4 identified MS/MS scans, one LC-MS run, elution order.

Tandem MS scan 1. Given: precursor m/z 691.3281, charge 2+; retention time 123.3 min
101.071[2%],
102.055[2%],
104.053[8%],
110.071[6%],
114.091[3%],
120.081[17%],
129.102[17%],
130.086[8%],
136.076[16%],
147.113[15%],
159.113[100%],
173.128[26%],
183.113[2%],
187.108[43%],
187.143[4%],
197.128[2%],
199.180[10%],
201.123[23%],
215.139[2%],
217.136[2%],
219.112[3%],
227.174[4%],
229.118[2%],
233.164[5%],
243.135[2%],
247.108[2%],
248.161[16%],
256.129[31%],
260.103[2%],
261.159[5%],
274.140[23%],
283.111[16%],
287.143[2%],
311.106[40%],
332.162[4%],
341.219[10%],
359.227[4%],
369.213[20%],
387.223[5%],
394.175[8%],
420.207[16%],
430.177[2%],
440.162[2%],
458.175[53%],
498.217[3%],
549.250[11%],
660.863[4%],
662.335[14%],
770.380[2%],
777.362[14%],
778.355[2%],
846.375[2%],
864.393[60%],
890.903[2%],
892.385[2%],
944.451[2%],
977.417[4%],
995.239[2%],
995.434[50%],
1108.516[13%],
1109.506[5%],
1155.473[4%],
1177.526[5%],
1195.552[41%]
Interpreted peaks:
102.055: E immonium
104.053: M immonium
129.102: y1-H2O
130.086: y1-NH3
147.113: y1
159.113: a2
173.128: internal-SL-CO
183.113: internal-SL-H2O
187.108: b2
201.123: internal-SL
215.139: internal-LE-CO
229.118: internal-DL
243.135: internal-LE
248.161: y2
256.129: b3-H2O
274.140: b3
332.162: internal-SLM
359.227: a4
369.213: b4-H2O
387.223: b4
420.207: y4
498.217: y9++
549.250: y5
662.335: y6
777.362: y7
864.393: y8
977.417: y9-H2O
995.434: y9
1108.516: y10
1195.552: y11
Sequences that fit:
* SVSLMSDLEGN(+0.98)TK, probability 99%
Monoisotopic mass: 1380.6443 Da
Explained intensity: 70%
Backbone bonds with an ion: 10 of 12
Species: Homo sapiens

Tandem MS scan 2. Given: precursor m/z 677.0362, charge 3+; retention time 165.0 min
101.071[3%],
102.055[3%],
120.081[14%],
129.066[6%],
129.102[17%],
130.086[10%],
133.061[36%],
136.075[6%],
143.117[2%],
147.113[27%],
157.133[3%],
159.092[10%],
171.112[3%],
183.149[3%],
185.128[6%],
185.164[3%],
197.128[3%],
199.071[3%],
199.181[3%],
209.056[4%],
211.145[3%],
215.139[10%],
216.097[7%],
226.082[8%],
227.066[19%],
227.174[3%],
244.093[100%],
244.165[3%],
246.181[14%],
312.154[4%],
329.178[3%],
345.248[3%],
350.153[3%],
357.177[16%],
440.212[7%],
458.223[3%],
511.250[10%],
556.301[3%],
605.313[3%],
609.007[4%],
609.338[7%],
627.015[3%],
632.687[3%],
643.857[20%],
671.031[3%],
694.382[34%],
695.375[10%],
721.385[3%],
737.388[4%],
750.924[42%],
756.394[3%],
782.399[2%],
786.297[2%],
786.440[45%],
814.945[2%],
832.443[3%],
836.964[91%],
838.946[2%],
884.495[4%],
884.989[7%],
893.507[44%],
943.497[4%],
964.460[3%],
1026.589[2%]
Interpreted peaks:
101.071: Q immonium
102.055: E immonium
129.066: internal-AG
129.102: y1-H2O
130.086: y1-NH3
147.113: y1
157.133: internal-AL-CO
185.128: internal-AL
197.128: internal-LT-H2O
215.139: internal-LT
216.097: a2
226.082: b2-H2O
227.066: b2-NH3
244.093: b2
246.181: y2
329.178: a3
345.248: y3
357.177: b3
440.212: b4-H2O
458.223: b4
511.250: b5-H2O
643.857: y12++
671.031: p-H2O+++
694.382: y13++
750.924: y14++
782.399: b8-H2O
786.440: y15++
832.443: y8
836.964: y16++
884.495: y17-H2O++
884.989: y17-NH3++
893.507: y17++
Sequences that fit:
* DQLTALTGRIQEAGTEVVK, probability 99%
Monoisotopic mass: 2028.0851 Da
Explained intensity: 78%
Backbone bonds with an ion: 10 of 18
Species: Homo sapiens

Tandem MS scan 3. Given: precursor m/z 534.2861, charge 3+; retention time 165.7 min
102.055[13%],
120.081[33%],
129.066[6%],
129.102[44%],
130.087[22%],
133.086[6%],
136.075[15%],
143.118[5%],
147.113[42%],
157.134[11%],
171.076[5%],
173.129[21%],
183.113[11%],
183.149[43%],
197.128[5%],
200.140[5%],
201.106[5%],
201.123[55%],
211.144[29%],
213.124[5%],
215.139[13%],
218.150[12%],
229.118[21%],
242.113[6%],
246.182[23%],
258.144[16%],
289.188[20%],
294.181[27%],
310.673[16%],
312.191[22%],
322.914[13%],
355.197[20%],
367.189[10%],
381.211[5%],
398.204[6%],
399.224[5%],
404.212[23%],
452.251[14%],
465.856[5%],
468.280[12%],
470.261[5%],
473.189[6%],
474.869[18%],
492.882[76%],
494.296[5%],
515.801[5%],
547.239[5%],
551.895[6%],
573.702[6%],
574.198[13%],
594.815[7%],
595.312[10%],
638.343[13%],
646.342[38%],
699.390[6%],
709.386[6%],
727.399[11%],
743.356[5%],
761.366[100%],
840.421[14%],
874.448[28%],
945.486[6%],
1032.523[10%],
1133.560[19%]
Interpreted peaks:
102.055: E immonium
129.102: y1-H2O
130.087: y1-NH3
147.113: y1
183.149: internal-LP-CO
197.128: internal-IT-H2O
200.140: y2-H2O
201.123: y2-NH3
211.144: internal-LP
215.139: internal-IT
218.150: y2
229.118: internal-ID
258.144: b3
289.188: y3
294.181: internal-PIT-H2O
312.191: internal-PIT
355.197: b4
399.224: internal-PITS
404.212: y4
468.280: b5
470.261: internal-PITSA
473.189: internal-DLED
638.343: b7-H2O
646.342: y6
709.386: b8-H2O
727.399: b8
743.356: y7-H2O
761.366: y7
874.448: y8
945.486: y9
1032.523: y10
1133.560: y11
Sequences that fit:
* SGLPITSAIDLEDAAK, probability 98%
Monoisotopic mass: 1599.8356 Da
Explained intensity: 64%
Backbone bonds with an ion: 12 of 15
Species: Homo sapiens

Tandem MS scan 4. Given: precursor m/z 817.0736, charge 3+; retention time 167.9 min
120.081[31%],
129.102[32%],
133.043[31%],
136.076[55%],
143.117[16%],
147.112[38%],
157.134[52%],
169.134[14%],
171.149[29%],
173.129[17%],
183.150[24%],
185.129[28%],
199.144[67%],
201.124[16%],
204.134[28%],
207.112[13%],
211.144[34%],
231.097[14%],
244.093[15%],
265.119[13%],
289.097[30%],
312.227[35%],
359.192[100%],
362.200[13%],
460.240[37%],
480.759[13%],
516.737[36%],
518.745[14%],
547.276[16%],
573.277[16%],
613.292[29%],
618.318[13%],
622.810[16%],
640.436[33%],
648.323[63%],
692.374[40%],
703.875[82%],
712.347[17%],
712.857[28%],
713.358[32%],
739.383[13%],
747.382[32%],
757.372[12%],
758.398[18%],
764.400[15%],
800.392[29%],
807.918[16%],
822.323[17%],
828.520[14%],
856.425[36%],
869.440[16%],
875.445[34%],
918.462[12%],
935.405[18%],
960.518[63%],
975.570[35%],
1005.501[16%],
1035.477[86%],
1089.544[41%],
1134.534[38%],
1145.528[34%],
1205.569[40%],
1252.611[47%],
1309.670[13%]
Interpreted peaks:
129.102: y1-H2O
133.043: C(cam) immonium
147.112: y1
157.134: a2
185.129: b2
359.192: b4
460.240: y4
547.276: y5
648.323: y6
747.382: y7
822.323: b8
875.445: y8
935.405: b9
1035.477: y9
1089.544: y20++
1134.534: y10
1145.528: b11
1205.569: y11
Sequences that fit:
* AISSSSC(+57.02)ELPLVAVC(+57.02)QVTSTPDK, probability 99%
Monoisotopic mass: 2448.1876 Da
Explained intensity: 38%
Backbone bonds with an ion: 15 of 22
Species: Homo sapiens

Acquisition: Sample source (organism): Homo sapiens. Conditions of this sample: material: colorectal tissue, microdissected cells (FFPE); clinical group: adenoma. The fragments were produced by HCD.